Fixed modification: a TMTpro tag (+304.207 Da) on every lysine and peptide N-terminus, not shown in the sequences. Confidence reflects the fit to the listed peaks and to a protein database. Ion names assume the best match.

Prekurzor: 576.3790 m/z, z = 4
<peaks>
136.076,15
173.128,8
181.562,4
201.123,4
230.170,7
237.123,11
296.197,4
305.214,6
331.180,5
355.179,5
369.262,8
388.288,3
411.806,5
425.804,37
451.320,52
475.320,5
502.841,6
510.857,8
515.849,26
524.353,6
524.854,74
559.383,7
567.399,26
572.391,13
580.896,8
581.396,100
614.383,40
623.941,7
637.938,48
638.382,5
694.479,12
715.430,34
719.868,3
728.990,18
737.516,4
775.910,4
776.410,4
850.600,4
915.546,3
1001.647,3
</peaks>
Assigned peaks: y_1 = 451.320; y_2 = 614.383; y_3 = 715.430; y_5 = 915.546; b_1 = 737.516; b_1²⁺ = 369.262; b_2 = 850.600; b_2²⁺ = 425.804; b_4²⁺ = 524.854; b_5²⁺ = 581.396; b_6²⁺ = 637.938; b_7²⁺ = 694.479; b_4-H2O²⁺ = 515.849; b_5-H2O²⁺ = 572.391; b_8-H2O²⁺ = 728.990; internal LS-CO = 173.128; internal LS = 201.123; imm Y = 136.076; whole tag = 305.214
Top hit: KIPTIILSITYK
Probability: 0.99
PTMs: only the fixed ones
Theoretical neutral mass: 2301.4857 Da
Mass error: +0.5 ppm
Matched intensity: 79%
Bond coverage: 9 of 11
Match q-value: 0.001
Precursor neutral mass: 2301.487 Da
Residues the ladder does not order: P3-T4, S8-I9

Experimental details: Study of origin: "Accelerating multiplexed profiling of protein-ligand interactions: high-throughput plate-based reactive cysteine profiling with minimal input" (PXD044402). The specimen is from Homo sapiens. Experimental condition: strain: HEK293T; material: cell lysate; extract: DBIA-labelled cysteine peptides, streptavidin enrichment. Digestion protease: trypsin. The peptide ions were fragmented by HCD; the mass spectrometer was Orbitrap Eclipse.